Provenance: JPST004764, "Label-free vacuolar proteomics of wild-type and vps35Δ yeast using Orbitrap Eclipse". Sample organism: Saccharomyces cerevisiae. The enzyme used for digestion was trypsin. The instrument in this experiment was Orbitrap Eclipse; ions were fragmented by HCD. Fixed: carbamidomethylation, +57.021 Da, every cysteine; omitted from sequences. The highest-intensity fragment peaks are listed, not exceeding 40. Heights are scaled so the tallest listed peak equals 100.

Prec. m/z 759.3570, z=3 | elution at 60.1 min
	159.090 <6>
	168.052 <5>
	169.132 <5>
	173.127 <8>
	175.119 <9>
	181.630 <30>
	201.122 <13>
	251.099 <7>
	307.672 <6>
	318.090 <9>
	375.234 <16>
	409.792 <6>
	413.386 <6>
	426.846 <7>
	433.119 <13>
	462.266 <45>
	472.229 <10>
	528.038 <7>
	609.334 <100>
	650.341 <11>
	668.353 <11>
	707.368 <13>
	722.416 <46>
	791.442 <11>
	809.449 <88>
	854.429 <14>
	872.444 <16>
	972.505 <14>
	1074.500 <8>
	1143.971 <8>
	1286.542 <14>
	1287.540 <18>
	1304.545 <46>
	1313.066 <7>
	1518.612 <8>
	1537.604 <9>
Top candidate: EWRPVGFSDDDYSLFSSLR, secure, 99%
Mods: none
Residues whose order the peaks leave open: E1-R3, P4-V5, G6-F7, S8-D9, S17-L18
Interpreted peaks:
175.12 y1
375.23 y3
462.27 y4
609.33 y5
722.42 y6
809.45 y7
972.51 y8
472.23 b3
668.35 b5
872.44 b7
1074.50 b9
1304.55 b11
791.44 y7-H2O
650.34 b5-H2O
707.37 b6-H2O
854.43 b7-H2O
1286.54 b11-H2O
1287.54 b11-NH3
1537.60 b13-NH3
173.13 int. SL-CO
201.12 int. SL
318.09 int. SDD
433.12 int. SDDD
159.09 imm(W)